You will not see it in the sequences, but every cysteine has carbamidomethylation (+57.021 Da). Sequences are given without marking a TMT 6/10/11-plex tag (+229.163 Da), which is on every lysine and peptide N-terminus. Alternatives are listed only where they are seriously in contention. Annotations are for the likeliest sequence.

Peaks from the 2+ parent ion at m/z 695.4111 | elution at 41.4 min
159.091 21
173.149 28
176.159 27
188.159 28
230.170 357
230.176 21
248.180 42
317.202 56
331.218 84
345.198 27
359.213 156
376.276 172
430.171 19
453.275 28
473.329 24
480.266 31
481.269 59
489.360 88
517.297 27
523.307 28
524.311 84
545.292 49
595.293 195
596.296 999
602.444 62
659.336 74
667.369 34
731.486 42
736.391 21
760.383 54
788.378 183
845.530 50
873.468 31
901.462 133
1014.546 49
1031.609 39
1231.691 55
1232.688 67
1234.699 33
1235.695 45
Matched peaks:
376.28 y1
489.36 y2
602.44 y3
731.49 y4
845.53 y5
1031.61 y6
359.21 b1
545.29 b2
659.34 b3
788.38 b4
901.46 b5
1014.55 b6
331.22 a1
517.30 a2
760.38 a4
873.47 a5
430.17 WNE internal
159.09 imm W
230.17 cleaved tag
Potential peptides:
1) EWNELIK: 0.99
Modified residues: only the fixed ones
Chemical formula: C59[13C]8H106N12[15N]2O17
Error: +0.5 ppm
Backbone bonds with an ion: 6 of 6
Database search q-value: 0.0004
Protein match: ubiquitinyl hydrolase 1 (Otud7b, A0A0G2K5N0)
Position in protein: 280-286
Protein's organism: Rattus norvegicus
Observed mass: 1388.808 Da

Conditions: Sample from Rattus norvegicus. Experimental condition: material: whole brain. Protease: trypsin. Instrument: Orbitrap Fusion (fragmentation by HCD).